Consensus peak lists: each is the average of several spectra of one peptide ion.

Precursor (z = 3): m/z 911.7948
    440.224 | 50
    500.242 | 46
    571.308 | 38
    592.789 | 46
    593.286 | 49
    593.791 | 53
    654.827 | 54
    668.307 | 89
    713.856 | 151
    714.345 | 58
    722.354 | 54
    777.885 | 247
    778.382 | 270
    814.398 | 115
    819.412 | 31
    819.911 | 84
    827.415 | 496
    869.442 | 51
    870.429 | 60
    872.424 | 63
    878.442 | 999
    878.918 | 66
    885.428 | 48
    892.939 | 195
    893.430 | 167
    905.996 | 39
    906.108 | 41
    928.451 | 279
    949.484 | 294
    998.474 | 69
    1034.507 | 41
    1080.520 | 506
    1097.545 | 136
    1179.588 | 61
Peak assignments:
y5+	668.307
y7+ +PI	878.442
y8+ +A	949.484
y9+ +M	1080.520
y10+ +V	1179.588
b7+	870.429
b8+ +Q	998.474
b9+ +V	1097.545
b10++ +S	592.789
b12++ +LE	713.856
b13++ +Q	777.885
b14++ +V	827.415
b15++ +M	892.939
b16++ +A	928.451
prec-NH3+++	906.108
DLRD internal	500.242
b10++ M+1	593.286
b10++ M+2	593.791
b13++ M+1	778.382
b15++ M+1	893.430
Leading candidate: LDLRDEQQVSLEQVMAPIMQSFR 90%
Chemical formula: C117H193N33O38S2
Share of listed intensity explained: 84%
Bonds covered: 10 of 22

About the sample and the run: Taxon: Zea mays. Fragment ions were generated by CID.